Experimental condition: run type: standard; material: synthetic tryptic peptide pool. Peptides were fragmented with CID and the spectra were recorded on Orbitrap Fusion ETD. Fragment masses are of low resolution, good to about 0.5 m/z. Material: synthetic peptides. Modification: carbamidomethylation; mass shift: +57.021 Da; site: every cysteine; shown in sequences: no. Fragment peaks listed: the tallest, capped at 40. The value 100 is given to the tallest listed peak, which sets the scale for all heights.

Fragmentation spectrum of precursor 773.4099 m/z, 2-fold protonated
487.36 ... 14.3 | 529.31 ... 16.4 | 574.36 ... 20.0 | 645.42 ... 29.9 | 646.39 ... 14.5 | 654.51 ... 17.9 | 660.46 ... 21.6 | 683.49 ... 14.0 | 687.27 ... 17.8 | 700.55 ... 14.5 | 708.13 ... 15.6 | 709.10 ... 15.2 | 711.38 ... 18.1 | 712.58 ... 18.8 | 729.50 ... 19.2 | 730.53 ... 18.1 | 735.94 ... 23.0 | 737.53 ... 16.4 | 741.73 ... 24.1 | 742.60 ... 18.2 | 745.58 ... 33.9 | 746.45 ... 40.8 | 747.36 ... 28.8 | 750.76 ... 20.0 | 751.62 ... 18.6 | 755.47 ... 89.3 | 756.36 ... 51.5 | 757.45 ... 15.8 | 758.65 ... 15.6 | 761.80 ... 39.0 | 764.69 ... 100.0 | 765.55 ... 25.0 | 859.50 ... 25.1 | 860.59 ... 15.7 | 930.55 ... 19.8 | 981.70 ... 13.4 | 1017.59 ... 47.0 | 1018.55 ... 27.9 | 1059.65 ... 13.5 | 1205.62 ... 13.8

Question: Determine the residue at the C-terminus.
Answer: It is lysine (K).

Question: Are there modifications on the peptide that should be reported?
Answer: Negative.

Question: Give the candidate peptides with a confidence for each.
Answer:
  ANDDISALTASNLLK [very strong, 99%]

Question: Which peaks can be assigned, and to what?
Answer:
y4: 487.36
b5: 529.31
y5: 574.36
y6: 645.42
y6 iso1: 646.39
b7: 687.27
y7: 746.45
precursor-H2O(2+): 764.69
y8: 859.50
y8 iso1: 860.59
y9: 930.55
y10: 1017.59
y10 iso1: 1018.55

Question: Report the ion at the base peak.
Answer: Identity of m/z 764.69: precursor-H2O(2+) - the whole peptide after loss of water.

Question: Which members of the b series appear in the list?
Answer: b5 and b7.

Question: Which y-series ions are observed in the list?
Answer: y4, y5, y6, y7, y8, y9 and y10.